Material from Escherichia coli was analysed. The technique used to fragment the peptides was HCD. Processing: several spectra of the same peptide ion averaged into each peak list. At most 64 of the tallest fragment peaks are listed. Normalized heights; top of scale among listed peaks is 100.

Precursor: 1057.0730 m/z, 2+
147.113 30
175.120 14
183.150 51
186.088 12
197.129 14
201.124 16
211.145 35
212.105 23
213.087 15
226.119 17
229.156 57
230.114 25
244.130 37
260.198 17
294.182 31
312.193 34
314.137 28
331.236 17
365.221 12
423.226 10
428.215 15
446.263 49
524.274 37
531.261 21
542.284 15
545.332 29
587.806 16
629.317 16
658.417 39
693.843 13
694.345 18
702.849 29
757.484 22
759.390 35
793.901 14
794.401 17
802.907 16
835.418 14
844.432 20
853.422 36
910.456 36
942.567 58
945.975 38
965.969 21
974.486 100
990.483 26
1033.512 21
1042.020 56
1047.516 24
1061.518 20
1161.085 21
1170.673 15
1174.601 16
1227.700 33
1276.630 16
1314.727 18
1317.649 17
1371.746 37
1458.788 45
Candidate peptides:
#1 PITETLSGSGDLGQVLVDAIK: 99%
Mods: none; Chemical formula: C92H157N23O33; Calculated mass: 2112.1314 Da; Intensity explained: 39%; Bonds covered: 16 of 20; From protein: Universal stress protein A (uspA, P0AED0); Residues: 80-100; Protein's organism: Escherichia coli
Ion assignments:
y9: 942.567
a2: 183.150
y4: 446.263
y15: 1458.788
y6: 658.417
y14: 1371.746
b5-H2O: 524.274
b2: 211.145
b3: 312.193
y12: 1227.700
b3-H2O: 294.182
y1: 147.113
y5: 545.332
y7: 757.484
y13: 1314.727
y2: 260.198
y3: 331.236
y11: 1170.673
b5: 542.284
b4-H2O: 423.226